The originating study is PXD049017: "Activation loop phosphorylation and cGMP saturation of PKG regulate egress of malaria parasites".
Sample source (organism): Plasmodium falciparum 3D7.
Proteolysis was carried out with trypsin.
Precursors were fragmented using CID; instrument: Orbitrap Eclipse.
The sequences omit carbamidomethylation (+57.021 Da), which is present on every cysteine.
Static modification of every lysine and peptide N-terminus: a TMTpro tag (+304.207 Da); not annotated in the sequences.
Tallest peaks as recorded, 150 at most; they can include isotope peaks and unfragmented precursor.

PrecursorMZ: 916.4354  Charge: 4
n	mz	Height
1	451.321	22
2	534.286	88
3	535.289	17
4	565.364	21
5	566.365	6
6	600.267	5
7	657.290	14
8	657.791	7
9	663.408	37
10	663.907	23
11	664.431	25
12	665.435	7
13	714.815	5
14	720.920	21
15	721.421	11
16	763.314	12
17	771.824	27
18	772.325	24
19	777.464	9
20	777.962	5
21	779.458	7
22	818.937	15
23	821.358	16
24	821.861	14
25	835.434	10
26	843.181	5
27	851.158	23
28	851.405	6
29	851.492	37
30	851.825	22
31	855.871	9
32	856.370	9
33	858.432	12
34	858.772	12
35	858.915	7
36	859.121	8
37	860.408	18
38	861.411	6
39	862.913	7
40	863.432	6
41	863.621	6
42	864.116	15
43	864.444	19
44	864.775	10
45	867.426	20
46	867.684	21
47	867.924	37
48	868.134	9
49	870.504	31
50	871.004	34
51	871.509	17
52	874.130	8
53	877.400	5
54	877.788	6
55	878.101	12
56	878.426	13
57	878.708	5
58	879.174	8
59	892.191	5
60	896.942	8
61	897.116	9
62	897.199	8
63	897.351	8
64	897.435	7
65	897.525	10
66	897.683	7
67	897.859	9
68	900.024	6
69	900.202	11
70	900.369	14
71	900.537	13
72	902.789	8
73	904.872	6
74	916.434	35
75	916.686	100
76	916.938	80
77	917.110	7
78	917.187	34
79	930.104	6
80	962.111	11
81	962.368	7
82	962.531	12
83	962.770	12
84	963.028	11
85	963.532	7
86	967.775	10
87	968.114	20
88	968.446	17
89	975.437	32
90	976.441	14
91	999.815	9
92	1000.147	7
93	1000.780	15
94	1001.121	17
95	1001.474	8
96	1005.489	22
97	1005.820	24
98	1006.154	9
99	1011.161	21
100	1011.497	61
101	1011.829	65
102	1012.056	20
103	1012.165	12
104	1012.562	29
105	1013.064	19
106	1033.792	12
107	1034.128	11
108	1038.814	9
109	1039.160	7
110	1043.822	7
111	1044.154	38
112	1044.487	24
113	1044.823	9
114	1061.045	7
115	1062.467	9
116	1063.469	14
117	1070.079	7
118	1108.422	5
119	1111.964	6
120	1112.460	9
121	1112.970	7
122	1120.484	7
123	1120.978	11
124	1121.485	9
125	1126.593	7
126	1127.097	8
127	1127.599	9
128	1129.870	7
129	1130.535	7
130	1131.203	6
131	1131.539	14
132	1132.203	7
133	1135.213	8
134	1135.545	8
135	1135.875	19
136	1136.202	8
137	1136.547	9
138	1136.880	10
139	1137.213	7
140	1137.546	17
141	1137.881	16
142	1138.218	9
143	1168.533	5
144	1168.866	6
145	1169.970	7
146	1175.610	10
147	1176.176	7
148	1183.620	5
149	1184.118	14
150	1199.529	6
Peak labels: y1 +K = 451.321 | y2 +N = 565.364 | y3 +V = 664.431 | y4 +D = 779.458 | y6++ +KN = 663.408 | y7++ +D = 720.920 | y8++ +I = 777.464 | y9++ +W = 870.504 | y12++ +VS(+79.97)D = 1061.045 | y21+++ = 1043.822 | b2 +ND = 534.286 | b5 +PND = 860.408 | b6 +D = 975.437 | b7 +S = 1062.467 | b8 +H = 1199.529 | b8++ = 600.267 | b9++ +N = 657.290 | b11++ +ND = 771.824 | b12++ +V = 821.358 | b14++ +S(+79.97)D = 962.368 | b16++ +WI = 1111.964 | y11-H3PO4++ = 962.531 | y12-H3PO4++ = 1012.056 | y14-H3PO4++ = 1126.593 | y15-H3PO4++ = 1183.620 | b11-NH3++ = 763.314 | b13-H3PO4++ = 855.871 | b17-H3PO4++ = 1120.484 | p++++ = 916.434 | b2 isotope = 535.289 | y2 isotope = 566.365 | b9++ isotope = 657.791 | y6++ isotope = 663.907 | y3 isotope = 665.435 | y7++ isotope = 721.421 | b11++ isotope = 772.325 | y8++ isotope = 777.962 | b12++ isotope = 821.861 | b13-H3PO4++ isotope = 856.370 | b5 isotope = 861.411 | y9++ isotope = 871.004 | y9++ 2nd isotope = 871.509 | p++++ isotope = 916.686 | p++++ 2nd isotope = 916.938 | p++++ 3rd isotope = 917.187 | y11-H3PO4++ isotope = 963.028 | y11-H3PO4++ 2nd isotope = 963.532 | b6 isotope = 976.441 | y12-H3PO4++ isotope = 1012.562 | y12-H3PO4++ 2nd isotope = 1013.064 | b16++ isotope = 1112.460 | b16++ 2nd isotope = 1112.970 | b17-H3PO4++ isotope = 1120.978 | b17-H3PO4++ 2nd isotope = 1121.485 | y14-H3PO4++ isotope = 1127.097 | y14-H3PO4++ 2nd isotope = 1127.599 | y15-H3PO4++ isotope = 1184.118
Putative peptide: NDPNDDSHNNDVS(+79.97)DWIDKNDVNK [99%]
Error: +0.6 ppm
Backbone bonds with an ion: 16 of 22
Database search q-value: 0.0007
Taxon: Plasmodium falciparum